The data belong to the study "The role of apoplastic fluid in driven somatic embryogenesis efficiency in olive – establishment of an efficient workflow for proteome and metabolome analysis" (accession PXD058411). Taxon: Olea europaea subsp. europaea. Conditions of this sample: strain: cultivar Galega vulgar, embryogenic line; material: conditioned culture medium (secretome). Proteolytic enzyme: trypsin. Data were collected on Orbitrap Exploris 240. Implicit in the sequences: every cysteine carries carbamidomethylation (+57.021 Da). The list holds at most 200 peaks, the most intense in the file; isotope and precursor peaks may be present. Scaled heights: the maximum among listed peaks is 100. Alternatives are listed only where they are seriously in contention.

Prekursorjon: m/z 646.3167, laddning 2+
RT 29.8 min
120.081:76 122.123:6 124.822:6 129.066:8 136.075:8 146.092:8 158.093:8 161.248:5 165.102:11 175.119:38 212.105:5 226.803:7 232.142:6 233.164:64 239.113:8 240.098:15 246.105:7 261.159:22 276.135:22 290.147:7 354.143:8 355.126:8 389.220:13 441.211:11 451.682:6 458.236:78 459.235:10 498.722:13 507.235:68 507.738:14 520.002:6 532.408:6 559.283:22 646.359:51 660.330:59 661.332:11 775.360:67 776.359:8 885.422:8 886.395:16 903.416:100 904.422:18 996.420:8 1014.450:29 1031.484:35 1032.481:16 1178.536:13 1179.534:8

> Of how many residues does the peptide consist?
Peptide length = 11 residues.

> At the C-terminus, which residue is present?
Arginine, i.e. R.

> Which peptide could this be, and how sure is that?
IFQQDTTPADR (99%)

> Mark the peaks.
175.119 (y1); 290.147 (y2); 458.236 (y4); 559.283 (y5); 660.330 (y6); 775.360 (y7); 903.416 (y8); 1031.484 (y9); 1178.536 (y10); 261.159 (b2); 389.220 (b3); 158.093 (y1-NH3); 441.211 (y4-NH3); 886.395 (y8-NH3); 1014.450 (y9-NH3); 507.235 (y9-H2O++); 233.164 (a2); 276.135 (int. FQ); 120.081 (F immonium); 459.235 (y4 isotope); 507.738 (y9-H2O++ isotope); 661.332 (y6 isotope); 776.359 (y7 isotope); 904.422 (y8 isotope); 1032.481 (y9 isotope); 1179.534 (y10 isotope)